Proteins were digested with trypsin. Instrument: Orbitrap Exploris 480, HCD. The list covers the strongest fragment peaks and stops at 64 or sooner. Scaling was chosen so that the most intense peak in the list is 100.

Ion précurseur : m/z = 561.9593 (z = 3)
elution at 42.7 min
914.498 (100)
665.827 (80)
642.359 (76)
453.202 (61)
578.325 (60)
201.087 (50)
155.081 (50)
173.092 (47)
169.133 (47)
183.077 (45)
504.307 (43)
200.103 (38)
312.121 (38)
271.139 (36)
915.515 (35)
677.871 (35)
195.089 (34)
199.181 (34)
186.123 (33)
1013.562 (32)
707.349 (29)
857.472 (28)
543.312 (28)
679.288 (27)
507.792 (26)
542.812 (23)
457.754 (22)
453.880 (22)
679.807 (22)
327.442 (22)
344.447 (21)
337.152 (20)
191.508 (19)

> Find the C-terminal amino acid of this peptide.
K (lysine).

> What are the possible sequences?
EAEAGAAAVGPSREQLK (secure)

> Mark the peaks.
y7 (857.472) | y8 (914.498) | y8(2+) (457.754) | y9 (1013.562) | y10(2+) (542.812) | y11(2+) (578.325) | y13(2+) (642.359) | y14(2+) (677.871) | b2 (201.087) | b2-18 (183.077) | b3-18 (312.121) | a2 (173.092) | internal GP (155.081) | internal AGA (200.103) | internal AGAA (271.139) | y10(2+) 13C (543.312)

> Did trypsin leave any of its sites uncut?
After R13; 1 in total.